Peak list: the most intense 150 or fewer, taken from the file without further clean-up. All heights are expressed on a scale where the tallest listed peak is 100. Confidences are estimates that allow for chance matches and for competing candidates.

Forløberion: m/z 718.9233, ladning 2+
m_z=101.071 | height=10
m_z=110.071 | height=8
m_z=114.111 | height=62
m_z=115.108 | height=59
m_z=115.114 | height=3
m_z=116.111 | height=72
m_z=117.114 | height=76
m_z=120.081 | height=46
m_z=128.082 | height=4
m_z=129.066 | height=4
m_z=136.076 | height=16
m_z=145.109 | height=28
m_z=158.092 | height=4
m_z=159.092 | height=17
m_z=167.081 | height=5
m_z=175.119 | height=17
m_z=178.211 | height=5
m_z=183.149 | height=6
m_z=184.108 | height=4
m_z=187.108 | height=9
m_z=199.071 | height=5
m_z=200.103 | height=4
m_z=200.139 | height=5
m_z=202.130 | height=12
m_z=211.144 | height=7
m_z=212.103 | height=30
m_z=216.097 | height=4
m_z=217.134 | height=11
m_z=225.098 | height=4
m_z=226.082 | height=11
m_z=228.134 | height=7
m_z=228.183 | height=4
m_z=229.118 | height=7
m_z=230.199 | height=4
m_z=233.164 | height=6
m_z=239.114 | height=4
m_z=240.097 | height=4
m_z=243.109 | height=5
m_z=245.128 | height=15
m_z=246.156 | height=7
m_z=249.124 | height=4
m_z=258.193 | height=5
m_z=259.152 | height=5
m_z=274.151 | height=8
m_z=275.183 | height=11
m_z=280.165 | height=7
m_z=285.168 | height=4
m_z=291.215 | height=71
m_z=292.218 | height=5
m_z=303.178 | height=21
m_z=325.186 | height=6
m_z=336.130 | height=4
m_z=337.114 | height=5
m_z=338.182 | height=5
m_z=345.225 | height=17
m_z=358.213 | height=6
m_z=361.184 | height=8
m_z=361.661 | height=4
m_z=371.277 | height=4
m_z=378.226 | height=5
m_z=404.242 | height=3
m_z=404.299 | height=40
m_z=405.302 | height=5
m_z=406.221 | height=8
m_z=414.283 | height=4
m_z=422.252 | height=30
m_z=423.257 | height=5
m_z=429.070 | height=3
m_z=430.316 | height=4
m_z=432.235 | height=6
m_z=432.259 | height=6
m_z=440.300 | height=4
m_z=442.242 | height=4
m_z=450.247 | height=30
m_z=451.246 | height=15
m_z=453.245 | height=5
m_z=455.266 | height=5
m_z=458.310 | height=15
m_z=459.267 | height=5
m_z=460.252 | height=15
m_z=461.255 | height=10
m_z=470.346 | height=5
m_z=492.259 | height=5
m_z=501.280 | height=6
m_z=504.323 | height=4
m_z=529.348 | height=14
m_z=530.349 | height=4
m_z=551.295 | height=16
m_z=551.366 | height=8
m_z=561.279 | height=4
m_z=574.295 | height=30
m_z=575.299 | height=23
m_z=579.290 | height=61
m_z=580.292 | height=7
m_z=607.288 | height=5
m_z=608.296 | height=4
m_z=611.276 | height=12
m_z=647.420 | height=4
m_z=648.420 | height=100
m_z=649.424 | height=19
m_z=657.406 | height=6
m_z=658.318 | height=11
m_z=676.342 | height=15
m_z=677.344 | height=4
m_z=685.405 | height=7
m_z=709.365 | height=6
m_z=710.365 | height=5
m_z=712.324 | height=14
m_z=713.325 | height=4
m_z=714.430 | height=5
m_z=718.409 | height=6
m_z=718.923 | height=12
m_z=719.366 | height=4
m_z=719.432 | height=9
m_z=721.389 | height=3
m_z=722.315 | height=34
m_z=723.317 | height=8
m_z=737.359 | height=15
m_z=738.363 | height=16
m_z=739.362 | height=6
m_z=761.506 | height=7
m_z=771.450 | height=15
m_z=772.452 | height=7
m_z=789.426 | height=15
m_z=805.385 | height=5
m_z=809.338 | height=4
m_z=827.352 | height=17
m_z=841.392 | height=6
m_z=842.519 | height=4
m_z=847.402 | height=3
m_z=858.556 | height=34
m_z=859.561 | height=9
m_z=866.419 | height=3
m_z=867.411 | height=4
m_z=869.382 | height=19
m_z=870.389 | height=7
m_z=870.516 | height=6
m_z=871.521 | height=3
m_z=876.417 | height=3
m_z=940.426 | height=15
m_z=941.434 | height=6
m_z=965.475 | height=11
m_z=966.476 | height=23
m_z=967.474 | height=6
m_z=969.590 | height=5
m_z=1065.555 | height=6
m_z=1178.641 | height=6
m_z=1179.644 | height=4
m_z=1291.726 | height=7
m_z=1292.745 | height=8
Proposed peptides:
1. [iTRAQ4plex]-GTFEPLPFLK[iTRAQ4plex] (0.99)
Modified residues: an iTRAQ 4-plex tag on the N-terminus and an iTRAQ 4-plex tag on K10 | Elemental formula: C65[13C]6H109N13[15N]2O16 | Calculated mass: 1435.8319 Da | Error: +0.1 ppm | Explained intensity: 53%
Fragment ions: 114.111 -> reporter | 115.108 -> reporter | 115.114 -> reporter | 116.111 -> reporter | 117.114 -> reporter | 120.081 -> imm(F) | 145.109 -> cleaved tag | 183.149 -> int PL-CO | 202.130 -> b1 | 211.144 -> int PL | 217.134 -> int PF-CO | 245.128 -> int PF | 249.124 -> int TF | 275.183 -> a2 | 285.168 -> b2-H2O | 291.215 -> y1 | 292.218 -> y1 iso1 | 303.178 -> b2 | 358.213 -> int LPF | 404.299 -> y2 | 405.302 -> y2 iso1 | 422.252 -> a3 | 423.257 -> a3 iso1 | 432.235 -> b3-H2O | 450.247 -> b3 | 451.246 -> b3 iso1 | 455.266 -> int PLPF | 551.295 -> a4 | 551.366 -> y3 | 561.279 -> b4-H2O | 579.290 -> b4 | 580.292 -> b4 iso1 | 648.420 -> y4 | 649.424 -> y4 iso1 | 676.342 -> b5 | 677.344 -> b5 iso1 | 718.923 -> parent²⁺ | 761.506 -> y5 | 789.426 -> b6 | 858.556 -> y6 | 859.561 -> y6 iso1 | 969.590 -> y7-H2O

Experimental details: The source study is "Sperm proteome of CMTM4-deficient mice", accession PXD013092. Sample: Mus musculus. The sample: material: sperm; itraq mix: Cmtm4 knockout and wild type. The protease used was trypsin. Spectra from Q Exactive.